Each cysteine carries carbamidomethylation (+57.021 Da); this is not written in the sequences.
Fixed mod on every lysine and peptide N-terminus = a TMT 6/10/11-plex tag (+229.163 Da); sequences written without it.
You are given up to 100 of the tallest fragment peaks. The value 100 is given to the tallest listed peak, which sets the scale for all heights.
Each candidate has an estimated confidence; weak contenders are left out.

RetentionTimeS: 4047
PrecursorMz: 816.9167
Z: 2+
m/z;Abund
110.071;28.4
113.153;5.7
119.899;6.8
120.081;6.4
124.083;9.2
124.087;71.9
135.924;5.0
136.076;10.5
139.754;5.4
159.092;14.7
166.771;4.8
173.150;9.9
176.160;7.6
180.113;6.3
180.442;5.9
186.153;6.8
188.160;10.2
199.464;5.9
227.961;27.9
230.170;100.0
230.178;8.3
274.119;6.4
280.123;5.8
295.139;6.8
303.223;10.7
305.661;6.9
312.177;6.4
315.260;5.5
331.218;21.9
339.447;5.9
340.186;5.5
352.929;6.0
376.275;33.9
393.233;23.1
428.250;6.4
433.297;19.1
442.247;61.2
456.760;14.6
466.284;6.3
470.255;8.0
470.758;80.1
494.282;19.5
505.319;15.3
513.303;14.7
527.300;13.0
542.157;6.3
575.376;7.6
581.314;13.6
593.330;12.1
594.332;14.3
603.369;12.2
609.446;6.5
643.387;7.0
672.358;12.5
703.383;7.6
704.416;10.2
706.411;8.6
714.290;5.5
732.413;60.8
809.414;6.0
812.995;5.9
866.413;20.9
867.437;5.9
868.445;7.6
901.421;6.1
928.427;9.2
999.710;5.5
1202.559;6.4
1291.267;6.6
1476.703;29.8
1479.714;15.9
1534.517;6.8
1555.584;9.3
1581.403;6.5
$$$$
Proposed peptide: TYSWCLCGK, 99%
Modifications: only the fixed ones; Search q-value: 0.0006; Source protein: RE40412p (Dmel\CG3420, Q8SYQ8)
Assigned peaks:
* 136.076 = immonium Y
* 159.092 = immonium W
* 230.170 = cleaved tag
* 303.223 = a1
* 331.218 = b1
* 376.275 = y1
* 433.297 = y2
* 466.284 = a2
* 494.282 = b2
* 581.314 = b3
* 593.330 = y3
* 706.411 = y4

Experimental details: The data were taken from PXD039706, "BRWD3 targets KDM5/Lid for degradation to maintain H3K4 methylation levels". Organism(s): Drosophila melanogaster. Recorded for this sample: material: embryos; time: 18-24 h after egg laying; extract: anti-HA immunoprecipitation; mixed conditions: BRWD3-HA IP and Oregon-R control IP, 3 replicates each. The proteins were cleaved with trypsin. Acquisition details: instrument Orbitrap Fusion, fragmentation HCD.